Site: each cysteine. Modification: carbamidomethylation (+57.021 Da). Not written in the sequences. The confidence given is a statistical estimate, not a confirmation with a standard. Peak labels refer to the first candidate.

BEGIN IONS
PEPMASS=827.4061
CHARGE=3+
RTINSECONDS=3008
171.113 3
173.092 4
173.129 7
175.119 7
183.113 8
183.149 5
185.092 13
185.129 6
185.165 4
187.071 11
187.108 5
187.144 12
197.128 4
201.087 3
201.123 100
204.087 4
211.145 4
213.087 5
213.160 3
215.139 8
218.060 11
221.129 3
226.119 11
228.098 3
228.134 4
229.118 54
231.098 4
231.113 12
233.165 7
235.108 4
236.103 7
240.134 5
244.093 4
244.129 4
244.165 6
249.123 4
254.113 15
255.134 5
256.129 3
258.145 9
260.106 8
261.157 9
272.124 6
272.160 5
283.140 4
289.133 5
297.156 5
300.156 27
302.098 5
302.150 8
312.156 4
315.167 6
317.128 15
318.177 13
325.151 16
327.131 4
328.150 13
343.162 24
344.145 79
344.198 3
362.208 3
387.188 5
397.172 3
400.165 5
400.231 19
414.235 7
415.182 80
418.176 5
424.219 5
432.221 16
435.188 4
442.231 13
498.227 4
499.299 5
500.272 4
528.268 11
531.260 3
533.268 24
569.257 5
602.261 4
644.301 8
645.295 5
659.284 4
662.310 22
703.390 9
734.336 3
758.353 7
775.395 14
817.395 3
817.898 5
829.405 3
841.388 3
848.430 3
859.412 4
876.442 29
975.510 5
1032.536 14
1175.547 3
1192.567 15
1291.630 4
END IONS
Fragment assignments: 261.157 y2+, 318.177 y3+, 432.221 y4+, 533.268 y5+, 662.310 y6+, 775.395 y7+, 876.442 y8+, 975.510 y9+, 1032.536 y10+, 1192.567 y11+, 1291.630 y12+, 817.395 y16++, 229.118 b2+, 344.145 b3+, 415.182 b4+, 528.268 b5+, 244.129 y2-NH3+, 644.301 y6-H2O+, 859.412 y8-NH3+, 1175.547 y11-NH3+, 397.172 b4-H2O+, 829.405 b8-H2O+, 201.123 a2+, 387.188 a4+, 500.272 a5+, 171.113 int. AV, 173.092 int. TA, 185.092 int. PS, 185.129 int. AI, 187.071 int. DA, 187.144 int. TL-CO, 197.128 int. TL-H2O, 213.087 int. ET-H2O, 215.139 int. TL, 218.060 int. CG, 221.129 int. FT-CO, 231.098 int. ET, 231.113 int. FT-H2O, 240.134 int. SAV-H2O, 249.123 int. FT, 254.113 int. PSS-H2O, 256.129 int. APS, 258.145 int. SAV, 260.106 int. VC, 272.124 int. PSS, 300.156 int. IDA, 317.128 int. VCG, 343.162 int. APSS, 344.198 int. IFT-H2O, 362.208 int. IFT, 418.176 int. SAVC, 442.231 int. PSSAV, 602.261 int. PSSAVC, 817.898 y16++ 13C
Candidates, best first: {"DIDAIFTAPSSAVCGVTLETNGNK": "near certain"}
Calculated monoisotopic mass: 2479.1901 Da
Mass error: +2.6 ppm
Explained intensity: 74%
Cleavages seen: 16 of 23
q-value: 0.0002
Order not shown by the fragments: D1-I2, F6-A8, P9-A12, N23-K24

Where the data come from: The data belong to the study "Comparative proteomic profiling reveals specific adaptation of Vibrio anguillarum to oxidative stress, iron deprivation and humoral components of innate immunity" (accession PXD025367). Sample conditions: organism: Vibrio anguillarum. Peptides were produced with trypsin as the protease. Instrument = Q Exactive; fragmentation = HCD.